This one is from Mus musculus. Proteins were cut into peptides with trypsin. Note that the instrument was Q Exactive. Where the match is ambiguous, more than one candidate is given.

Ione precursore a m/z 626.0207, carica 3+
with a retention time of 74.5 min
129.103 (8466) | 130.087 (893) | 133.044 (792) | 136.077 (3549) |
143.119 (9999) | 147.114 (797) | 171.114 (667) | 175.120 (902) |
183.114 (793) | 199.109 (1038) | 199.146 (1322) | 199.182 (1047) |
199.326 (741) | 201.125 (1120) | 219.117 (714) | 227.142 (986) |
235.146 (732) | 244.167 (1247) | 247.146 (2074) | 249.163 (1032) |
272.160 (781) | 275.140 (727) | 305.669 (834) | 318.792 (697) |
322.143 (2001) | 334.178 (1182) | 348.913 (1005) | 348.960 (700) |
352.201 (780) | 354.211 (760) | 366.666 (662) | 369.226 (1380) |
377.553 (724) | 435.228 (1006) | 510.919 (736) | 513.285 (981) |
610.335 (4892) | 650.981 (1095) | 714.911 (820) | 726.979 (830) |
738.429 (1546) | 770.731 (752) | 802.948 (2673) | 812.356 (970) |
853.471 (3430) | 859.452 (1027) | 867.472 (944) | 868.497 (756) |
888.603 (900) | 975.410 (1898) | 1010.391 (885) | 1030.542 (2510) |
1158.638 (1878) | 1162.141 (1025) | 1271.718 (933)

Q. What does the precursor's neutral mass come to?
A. Evaluating 3 × (m/z − 1.00728) gives 1875.040 Da.

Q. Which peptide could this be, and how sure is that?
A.
* (+57.02)-ITGYIIKYEKPGSPPR [85%]

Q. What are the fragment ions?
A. 175.12 y1; 369.23 y3; 513.29 y5; 610.34 y6; 305.67 y6++; 738.43 y7; 867.47 y8; 1030.54 y9; 1158.64 y10; 1271.72 y11; 853.47 y15++; 171.11 b1; 272.16 b2; 802.95 b14++; 352.20 y3-NH3; 143.12 a1; 244.17 a2; 322.14 internal-TGY; 334.18 internal-GYI; 435.23 internal-TGYI; 136.08 immonium Y

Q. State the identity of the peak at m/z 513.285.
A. m/z 513.285, ion y5, the last 5 residues (GSPPR), charge 1+.

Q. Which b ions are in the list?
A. b1, b2 and b14.

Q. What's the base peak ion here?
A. At m/z 143.119: a1, corresponding to the first residue (I), charge 1+, minus CO.